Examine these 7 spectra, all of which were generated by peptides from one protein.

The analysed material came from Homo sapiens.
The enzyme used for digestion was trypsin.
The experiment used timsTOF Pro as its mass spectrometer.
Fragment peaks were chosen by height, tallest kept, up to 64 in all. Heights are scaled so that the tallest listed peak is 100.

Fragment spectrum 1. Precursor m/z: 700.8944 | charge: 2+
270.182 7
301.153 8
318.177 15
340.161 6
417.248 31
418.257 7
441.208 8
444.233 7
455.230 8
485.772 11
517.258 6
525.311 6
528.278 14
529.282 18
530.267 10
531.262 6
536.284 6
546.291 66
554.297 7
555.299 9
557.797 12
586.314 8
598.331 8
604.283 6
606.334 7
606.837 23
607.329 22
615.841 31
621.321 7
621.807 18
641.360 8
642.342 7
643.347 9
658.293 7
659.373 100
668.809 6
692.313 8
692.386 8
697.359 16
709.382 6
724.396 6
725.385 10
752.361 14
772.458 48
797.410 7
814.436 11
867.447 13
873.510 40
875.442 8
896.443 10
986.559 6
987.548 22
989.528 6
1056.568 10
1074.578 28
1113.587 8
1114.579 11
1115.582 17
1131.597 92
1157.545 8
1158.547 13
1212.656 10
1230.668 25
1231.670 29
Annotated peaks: 318.177 y3; 417.248 y4; 546.291 y5; 659.373 y6; 772.458 y7; 873.510 y8; 987.548 y9; 1074.578 y10; 1131.597 y11; 1230.668 y12; 615.841 y12^2+; 270.182 b3; 528.278 b6; 301.153 y3-NH3; 641.360 y6-H2O; 642.342 y6-NH3; 485.772 y9-NH3^2+; 1056.568 y10-H2O; 529.282 y10-NH3^2+; 1113.587 y11-H2O; 1114.579 y11-NH3; 557.797 y11-NH3^2+; 1212.656 y12-H2O; 606.837 y12-H2O^2+; 607.329 y12-NH3^2+; 724.396 b8-H2O; 725.385 b8-NH3; 692.386 parent-NH3^2+; 1231.670 y12 M+1
Sequences that fit:
1. AVVGSNTIIEVNGK, probability 99%

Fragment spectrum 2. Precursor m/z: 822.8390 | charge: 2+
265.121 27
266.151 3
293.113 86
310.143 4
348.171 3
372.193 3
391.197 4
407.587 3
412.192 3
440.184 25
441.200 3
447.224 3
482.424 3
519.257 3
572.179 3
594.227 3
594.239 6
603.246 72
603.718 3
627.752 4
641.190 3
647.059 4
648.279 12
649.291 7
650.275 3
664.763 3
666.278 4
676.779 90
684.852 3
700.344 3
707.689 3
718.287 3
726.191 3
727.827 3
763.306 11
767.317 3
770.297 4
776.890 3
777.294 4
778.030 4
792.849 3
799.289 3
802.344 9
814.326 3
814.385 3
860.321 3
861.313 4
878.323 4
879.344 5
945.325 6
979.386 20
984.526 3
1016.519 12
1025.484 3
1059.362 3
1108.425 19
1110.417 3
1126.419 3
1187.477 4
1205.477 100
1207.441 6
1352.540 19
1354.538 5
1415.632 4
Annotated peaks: 648.279 y5; 763.306 y6; 878.323 y7; 979.386 y8; 1108.425 y9; 1205.477 y10; 603.246 y10^2+; 1352.540 y11; 676.779 y11^2+; 293.113 b2; 440.184 b3; 666.278 b5; 767.317 b6; 1126.419 b9; 372.193 y3-H2O; 860.321 y7-H2O; 861.313 y7-NH3; 1187.477 y10-H2O; 594.239 y10-H2O^2+; 265.121 a2; 412.192 a3; 814.326 parent-NH3^2+
Sequences that fit:
1. YEFPETDDEEENK, probability 99%

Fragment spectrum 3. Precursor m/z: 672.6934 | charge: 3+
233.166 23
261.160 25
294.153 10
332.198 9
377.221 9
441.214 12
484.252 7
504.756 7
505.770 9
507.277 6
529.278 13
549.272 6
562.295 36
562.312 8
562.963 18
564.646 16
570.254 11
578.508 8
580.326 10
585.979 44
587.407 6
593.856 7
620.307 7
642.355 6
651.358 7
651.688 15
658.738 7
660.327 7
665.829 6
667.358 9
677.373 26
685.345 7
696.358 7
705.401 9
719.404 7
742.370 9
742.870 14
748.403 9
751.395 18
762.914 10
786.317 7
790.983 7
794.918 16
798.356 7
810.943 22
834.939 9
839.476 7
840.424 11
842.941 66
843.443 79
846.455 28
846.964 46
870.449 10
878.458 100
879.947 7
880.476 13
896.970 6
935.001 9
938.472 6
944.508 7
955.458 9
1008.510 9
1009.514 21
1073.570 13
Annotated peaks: 294.153 y2; 441.214 y3; 570.254 y4; 798.356 y6; 1008.510 y8; 504.756 y8^2+; 842.941 y15^2+; 562.295 y15^3+; 878.458 y16^2+; 585.979 y16^3+; 935.001 y17^2+; 261.160 b2; 332.198 b3; 880.476 b9; 667.358 b13^2+; 377.221 y3-CH4SO; 944.508 y8-CH4SO; 810.943 y15-CH4SO^2+; 846.455 y16-CH4SO^2+; 233.166 a2; 651.358 parent-CH4SO^3+; 651.688 parent-CH4SO^3+ M+1; 843.443 y15^2+ M+1; 846.964 y16-CH4SO^2+ M+1
Sequences that fit:
1. FIAPSGHGLKPLDIEFM(ox)K, probability 98%

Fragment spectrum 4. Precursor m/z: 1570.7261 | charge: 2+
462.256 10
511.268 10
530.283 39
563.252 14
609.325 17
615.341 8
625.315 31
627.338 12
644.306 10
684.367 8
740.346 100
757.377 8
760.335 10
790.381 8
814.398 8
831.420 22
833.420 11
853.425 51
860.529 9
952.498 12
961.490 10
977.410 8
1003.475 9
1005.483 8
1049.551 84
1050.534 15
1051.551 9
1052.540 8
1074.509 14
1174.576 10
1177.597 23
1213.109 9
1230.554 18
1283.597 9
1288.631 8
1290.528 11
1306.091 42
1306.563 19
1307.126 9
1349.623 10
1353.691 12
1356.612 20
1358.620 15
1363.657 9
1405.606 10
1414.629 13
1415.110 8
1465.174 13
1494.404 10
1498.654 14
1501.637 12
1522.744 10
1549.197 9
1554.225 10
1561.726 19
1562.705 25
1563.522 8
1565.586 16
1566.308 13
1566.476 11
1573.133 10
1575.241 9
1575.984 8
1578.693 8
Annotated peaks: 462.256 y4; 625.315 y5; 740.346 y6; 853.425 y7; 952.498 y8; 1049.551 y9; 1177.597 y10; 1306.091 y23^2+; 1356.612 y24^2+; 530.283 b5; 627.338 b6; 684.367 b7; 831.420 b8; 1003.475 b10; 1074.509 b11; 1405.606 y25-NH3^2+; 609.325 b6-H2O; 1561.726 parent-H2O^2+; 511.268 int. WQPV
Sequences that fit:
1. TIVDTPGFGDAVDNSNC(pam)WQPVIDYIDSK, probability 99%

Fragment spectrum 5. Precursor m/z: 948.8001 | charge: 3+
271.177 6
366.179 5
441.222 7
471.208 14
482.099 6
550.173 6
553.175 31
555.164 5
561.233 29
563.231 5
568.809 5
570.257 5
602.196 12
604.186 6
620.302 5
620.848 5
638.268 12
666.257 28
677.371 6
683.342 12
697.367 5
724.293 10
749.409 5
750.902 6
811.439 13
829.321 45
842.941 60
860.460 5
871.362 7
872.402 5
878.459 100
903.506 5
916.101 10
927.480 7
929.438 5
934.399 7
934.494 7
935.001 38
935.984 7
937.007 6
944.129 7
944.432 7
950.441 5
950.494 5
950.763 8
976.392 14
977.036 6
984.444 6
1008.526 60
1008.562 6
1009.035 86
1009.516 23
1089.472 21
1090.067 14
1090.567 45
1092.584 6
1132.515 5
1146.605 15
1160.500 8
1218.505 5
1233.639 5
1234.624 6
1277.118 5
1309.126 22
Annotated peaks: 441.222 y3; 570.257 y4; 683.342 y5; 568.809 y9^2+; 750.902 y13^2+; 842.941 y15^2+; 878.459 y16^2+; 935.001 y17^2+; 1090.067 y19^2+; 1146.605 y20^2+; 1233.639 y21^2+; 1309.126 y22^2+; 553.175 b4; 666.257 b5; 829.321 b6; 976.392 b7; 1089.472 b8; 1160.500 b9; 638.268 a5; 1132.515 a9; 602.196 int. C(triox)C(pam)LY
Sequences that fit:
1. VQC(triox)C(pam)LYFIAPSGHGLKPLDIEFM(ox)K, probability 90%

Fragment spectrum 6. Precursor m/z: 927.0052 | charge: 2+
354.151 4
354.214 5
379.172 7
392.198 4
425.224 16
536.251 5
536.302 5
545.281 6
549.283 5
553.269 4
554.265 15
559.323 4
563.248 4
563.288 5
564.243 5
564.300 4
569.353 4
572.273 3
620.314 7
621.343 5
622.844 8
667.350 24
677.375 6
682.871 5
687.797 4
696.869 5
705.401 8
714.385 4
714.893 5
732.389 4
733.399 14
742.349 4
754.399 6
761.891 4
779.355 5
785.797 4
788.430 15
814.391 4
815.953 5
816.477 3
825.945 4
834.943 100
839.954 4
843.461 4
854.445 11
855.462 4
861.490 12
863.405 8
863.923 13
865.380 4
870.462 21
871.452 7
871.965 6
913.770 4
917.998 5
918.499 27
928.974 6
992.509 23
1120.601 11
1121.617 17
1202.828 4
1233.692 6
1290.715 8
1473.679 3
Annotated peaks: 425.224 y3; 554.265 y4; 667.350 y5; 992.509 y8; 1120.601 y9; 1233.692 y10; 1290.715 y11; 714.385 y12^2+; 834.943 y15^2+; 870.462 y16^2+; 563.288 b6; 620.314 b7; 733.399 b8; 861.490 b9; 714.893 b14^2+; 788.430 b15^2+; 536.251 y4-H2O; 825.945 y15-H2O^2+; 545.281 b6-H2O; 705.401 a8; 917.998 parent-H2O^2+; 918.499 parent-NH3^2+; 379.172 int. PSGH
Sequences that fit:
1. IAPSGHGLKPLDIEFMK, probability 99%

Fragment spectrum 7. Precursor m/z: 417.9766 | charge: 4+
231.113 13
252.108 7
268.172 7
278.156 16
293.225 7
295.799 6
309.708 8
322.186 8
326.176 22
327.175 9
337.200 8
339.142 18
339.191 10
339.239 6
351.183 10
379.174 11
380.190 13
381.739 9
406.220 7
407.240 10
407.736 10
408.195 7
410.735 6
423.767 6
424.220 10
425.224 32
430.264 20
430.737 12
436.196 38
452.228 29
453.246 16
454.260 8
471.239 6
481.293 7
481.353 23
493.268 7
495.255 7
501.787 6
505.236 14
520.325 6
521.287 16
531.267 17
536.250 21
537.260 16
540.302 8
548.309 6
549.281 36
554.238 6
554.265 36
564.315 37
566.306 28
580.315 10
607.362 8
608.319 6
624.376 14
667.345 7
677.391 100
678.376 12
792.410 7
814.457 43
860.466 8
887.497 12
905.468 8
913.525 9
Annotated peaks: 278.156 y2; 425.224 y3; 554.265 y4; 667.345 y5; 379.174 b4; 436.196 b5; 549.281 b6; 339.191 b7^2+; 408.195 y3-NH3; 536.250 y4-H2O; 531.267 b6-H2O; 521.287 a6; 252.108 int. GHG; 339.142 int. SGHG; 339.239 int. LKP
Sequences that fit:
1. PSGHGLKPLDIEFMK, probability 99%

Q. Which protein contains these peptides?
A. Septin-7 (SEPTIN7, Q16181).

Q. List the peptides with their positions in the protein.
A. TIVDTPGFGDAVDNSNCWQPVIDYIDSK (110-137), VQCCLYFIAPSGHGLKPLDIEFMK (158-181), FIAPSGHGLKPLDIEFMK (164-181), IAPSGHGLKPLDIEFMK (165-181), PSGHGLKPLDIEFMK (167-181), YEFPETDDEEENK (223-235), AVVGSNTIIEVNGK (247-260).

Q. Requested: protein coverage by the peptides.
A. Out of 437 residues, 79; that is 18%.